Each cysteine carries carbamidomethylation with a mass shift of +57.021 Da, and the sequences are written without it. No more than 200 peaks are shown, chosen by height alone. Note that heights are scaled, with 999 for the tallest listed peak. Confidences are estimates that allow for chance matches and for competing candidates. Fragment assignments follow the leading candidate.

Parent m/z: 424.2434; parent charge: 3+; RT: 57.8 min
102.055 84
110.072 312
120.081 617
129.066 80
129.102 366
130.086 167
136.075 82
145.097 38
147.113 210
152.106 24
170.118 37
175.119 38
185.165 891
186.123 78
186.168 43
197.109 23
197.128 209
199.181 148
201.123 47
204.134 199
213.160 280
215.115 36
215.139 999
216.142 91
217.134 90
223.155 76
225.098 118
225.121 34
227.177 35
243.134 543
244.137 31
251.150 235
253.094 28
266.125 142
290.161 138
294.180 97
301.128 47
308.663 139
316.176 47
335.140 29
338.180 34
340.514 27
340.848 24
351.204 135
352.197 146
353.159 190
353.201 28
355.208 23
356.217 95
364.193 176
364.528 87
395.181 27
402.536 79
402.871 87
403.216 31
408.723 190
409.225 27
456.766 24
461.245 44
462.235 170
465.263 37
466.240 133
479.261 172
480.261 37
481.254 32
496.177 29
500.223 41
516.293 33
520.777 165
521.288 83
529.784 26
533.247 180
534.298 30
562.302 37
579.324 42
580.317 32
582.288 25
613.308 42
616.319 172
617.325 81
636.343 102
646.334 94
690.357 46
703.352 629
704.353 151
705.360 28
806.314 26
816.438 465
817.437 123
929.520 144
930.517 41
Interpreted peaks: y1+ +K (147.113) | y2+ +G (204.134) | y3+ +F (351.204) | y4+ +Q (479.261) | y5+ +H (616.319) | y5++ (308.663) | y6+ +S (703.352) | y7+ +L (816.438) | y7++ (408.723) | y8+ +I (929.520) | y8++ (465.263) | y9++ +E (529.784) | b2+ +VL (213.160) | b9++ (534.298) | y1-H2O+ (129.102) | y1-NH3+ (130.086) | y2-H2O+ (186.123) | y4-NH3+ (462.235) | y9-H2O++ (520.777) | a2+ (185.165) | int IL-CO (199.181) | int LS (201.123) | int LE-CO (215.139) | int SH (225.098) | int LE-H2O (225.121) | int IL (227.177) | int LE (243.134) | int HQ (266.125) | int LSH (338.180) | int SHQ (353.159) | int LEI (356.217) | int LSHQ (466.240) | int SHQF (500.223) | E immonium (102.055) | H immonium (110.072) | F immonium (120.081) | a2+ 13C (186.168) | int LE-CO 13C (216.142) | int LE 13C (244.137) | y7++ 13C (409.225) | y4+ 13C (480.261) | y5+ 13C (617.325) | y6+ 13C (704.353) | y6+ 13C2 (705.360) | y7+ 13C (817.437) | y8+ 13C (930.517)
Ranking:
* VLEILSHQFGK, probability 99%
Modifications: none | Calculated mass: 1269.7081 Da | Mass error: +0.2 ppm | Matched intensity: 75% | Cleavages seen: 9 of 10 | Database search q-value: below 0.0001 | From protein: Nicotinamide phosphoribosyltransferase (DPMN_130006, A0A9D4H6T9) | Stretches of unproven order: V1-L2

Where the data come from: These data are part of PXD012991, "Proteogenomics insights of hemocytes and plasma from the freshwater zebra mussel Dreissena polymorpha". Derived from Dreissena polymorpha. The digesting enzyme was trypsin. Instrument = Q Exactive.